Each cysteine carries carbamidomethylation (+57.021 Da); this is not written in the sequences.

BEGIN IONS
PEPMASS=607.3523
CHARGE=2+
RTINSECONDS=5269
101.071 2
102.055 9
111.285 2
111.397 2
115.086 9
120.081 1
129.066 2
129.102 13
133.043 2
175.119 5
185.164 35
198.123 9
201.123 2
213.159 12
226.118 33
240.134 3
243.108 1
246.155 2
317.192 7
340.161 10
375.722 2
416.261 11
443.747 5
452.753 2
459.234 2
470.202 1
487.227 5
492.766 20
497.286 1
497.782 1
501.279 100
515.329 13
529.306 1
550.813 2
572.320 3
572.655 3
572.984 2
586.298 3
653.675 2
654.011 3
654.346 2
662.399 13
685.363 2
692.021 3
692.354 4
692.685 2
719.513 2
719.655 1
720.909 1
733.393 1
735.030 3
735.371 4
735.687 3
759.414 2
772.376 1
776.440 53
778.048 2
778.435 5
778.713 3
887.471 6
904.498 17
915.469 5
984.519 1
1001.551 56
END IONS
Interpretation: IVPQNFVVAAR [0.99]
Mods: none
Formula: C56H92N16O14
Mass error: -6.5 ppm
Share of listed intensity explained: 79%
Bonds covered: 10 of 10
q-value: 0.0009
Specificity: one end was not made by the enzyme
Residues the ladder does not order: none
Fragment assignments:
| m/z | ion |
|---|---|
| 501.279 | y9(2+) |
| 1001.551 | y9 |
| 776.440 | y7 |
| 185.164 | a2 |
| 226.118 | int(PQ) |
| 492.766 | y9-17(2+) |
| 904.498 | y8 |
| 515.329 | y5 |
| 662.399 | y6 |
| 213.159 | b2 |
| 416.261 | y4 |
| 340.161 | int(PQN) |
| 198.123 | int(PQ-28) |
| 317.192 | y3 |
| 887.471 | y8-17 |
| 175.119 | y1 |
| 487.227 | int(PQNF) |
| 586.298 | int(PQNFV) |
| 452.753 | y8(2+) |
| 101.071 | imm(Q) |
| 550.813 | y10(2+) |
| 246.155 | y2 |
| 685.363 | int(PQNFVV) |
| 759.414 | y7-17 |
| 120.081 | imm(F) |
| 243.108 | int(QN) |
| 984.519 | y9-17 |

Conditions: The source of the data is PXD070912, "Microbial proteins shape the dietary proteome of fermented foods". Sample details: material: tempeh; extract: SDS lysate, S-Trap tryptic peptides. Proteolysis: trypsin. Spectra were acquired by HCD fragmentation; the instrument was Orbitrap Exploris 480.